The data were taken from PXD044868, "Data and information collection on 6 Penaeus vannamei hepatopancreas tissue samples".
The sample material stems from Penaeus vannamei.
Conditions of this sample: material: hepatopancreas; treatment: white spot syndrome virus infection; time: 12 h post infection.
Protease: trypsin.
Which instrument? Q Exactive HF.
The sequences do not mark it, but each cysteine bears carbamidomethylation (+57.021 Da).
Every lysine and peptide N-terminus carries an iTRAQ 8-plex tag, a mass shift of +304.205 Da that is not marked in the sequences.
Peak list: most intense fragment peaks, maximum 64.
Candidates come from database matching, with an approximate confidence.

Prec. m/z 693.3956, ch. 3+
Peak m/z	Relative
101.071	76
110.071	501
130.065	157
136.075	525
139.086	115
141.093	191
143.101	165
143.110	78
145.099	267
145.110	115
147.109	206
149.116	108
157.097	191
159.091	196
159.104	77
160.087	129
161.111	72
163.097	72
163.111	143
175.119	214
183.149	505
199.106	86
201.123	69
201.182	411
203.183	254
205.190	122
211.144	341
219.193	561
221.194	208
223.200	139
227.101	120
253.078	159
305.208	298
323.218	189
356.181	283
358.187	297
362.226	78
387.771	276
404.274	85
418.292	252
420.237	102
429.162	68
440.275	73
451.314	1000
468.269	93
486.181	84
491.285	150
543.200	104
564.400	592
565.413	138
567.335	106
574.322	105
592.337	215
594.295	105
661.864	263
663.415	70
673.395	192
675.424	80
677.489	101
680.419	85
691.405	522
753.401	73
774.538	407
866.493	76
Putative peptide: WTVPESDGGAPIIK - secure, 99%
Modified residues: only the fixed ones
Monoisotopic mass: 2077.1669 Da
Share of listed intensity explained: 31%
Cleavages seen: 7 of 13
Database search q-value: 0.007
Protein's organism: Penaeus vannamei
Order not fixed by the main ion series: P4-A10
Peak annotations:
159.091 → W immonium
387.771 → y4++
429.162 → int(PESD)
451.314 → y1
486.181 → int(PESDG)
491.285 → b1
543.200 → int(PESDGG)
564.400 → y2
574.322 → b2-H2O
592.337 → b2
663.415 → a3
673.395 → b3-H2O
677.489 → y3
691.405 → b3
774.538 → y4